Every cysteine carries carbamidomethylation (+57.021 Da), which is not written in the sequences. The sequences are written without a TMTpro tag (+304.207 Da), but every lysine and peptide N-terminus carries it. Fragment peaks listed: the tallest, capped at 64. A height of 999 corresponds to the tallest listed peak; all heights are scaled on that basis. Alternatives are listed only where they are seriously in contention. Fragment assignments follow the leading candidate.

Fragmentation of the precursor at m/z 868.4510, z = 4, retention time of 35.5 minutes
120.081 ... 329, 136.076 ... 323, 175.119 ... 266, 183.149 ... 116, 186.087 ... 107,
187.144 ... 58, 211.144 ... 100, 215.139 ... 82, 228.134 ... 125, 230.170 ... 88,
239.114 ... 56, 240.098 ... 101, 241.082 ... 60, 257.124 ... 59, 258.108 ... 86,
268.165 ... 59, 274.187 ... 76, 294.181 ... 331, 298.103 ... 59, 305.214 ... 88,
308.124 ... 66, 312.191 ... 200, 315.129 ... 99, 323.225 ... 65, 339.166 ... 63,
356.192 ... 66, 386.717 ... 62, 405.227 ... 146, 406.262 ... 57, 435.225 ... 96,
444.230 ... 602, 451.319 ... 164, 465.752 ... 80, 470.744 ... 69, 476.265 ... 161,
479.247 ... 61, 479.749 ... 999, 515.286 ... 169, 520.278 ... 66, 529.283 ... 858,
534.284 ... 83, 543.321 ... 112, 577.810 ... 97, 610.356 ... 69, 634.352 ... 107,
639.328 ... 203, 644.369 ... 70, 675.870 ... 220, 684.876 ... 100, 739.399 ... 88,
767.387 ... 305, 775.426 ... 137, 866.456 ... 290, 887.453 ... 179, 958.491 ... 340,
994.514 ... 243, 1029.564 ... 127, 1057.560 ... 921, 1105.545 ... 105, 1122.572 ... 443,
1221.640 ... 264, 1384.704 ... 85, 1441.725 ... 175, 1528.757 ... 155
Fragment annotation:
479.749,b6++
1057.560,b7
529.283,b7++
444.230,b5++
1122.572,y9
958.491,b6
294.181,internal PLT-H2O
120.081,immonium F
136.076,immonium Y
767.387,y6
866.456,y7
175.119,y1
1221.640,y10
994.514,y8
675.870,b10-H2O++
639.328,y5
312.191,internal PLT
887.453,b5
1441.725,y12
476.265,y4
1528.757,y13
405.227,y3
1029.564,a7
228.134,internal VQ
183.149,internal PL-CO
543.321,b2
634.352,b9++
186.087,internal GQ
1105.545,y9-NH3
240.098,internal QE-H2O
684.876,b10++
211.144,internal PL
315.129,internal QDA
577.810,b8++
435.225,b5-H2O++
305.214,tag ion
258.108,internal QE
1384.704,y11
215.139,internal LT
274.187,y2
644.369,b3
470.744,b6-H2O++
610.356,internal PLTLGQ
356.192,internal VQQ
520.278,b7-H2O++
308.124,internal SGY
386.717,b4++
268.165,internal AVP
257.124,internal QQ
187.144,internal LT-CO
406.262,b1
239.114,internal HT
Suggested sequence: THTQDAVPLTLGQEFSGYVQQVQYAMVR
Assignment confidence: firm
Mods: only the fixed ones
Calculated mass: 3469.7625 Da
Matched intensity: 90%
Cleavages seen: 23 of 27
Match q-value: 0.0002
Source protein: Fumarate hydratase, mitochondrial (Fh, P97807)
Residues: 231-258
Precursor neutral mass: 3469.775 Da
Order taken from the database: L11-F15

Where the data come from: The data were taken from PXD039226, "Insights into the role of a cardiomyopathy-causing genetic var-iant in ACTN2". Sample organism: Mus musculus. The proteins underwent trypsin digestion. The mass spectrometer used for acquisition was Q Exactive HF.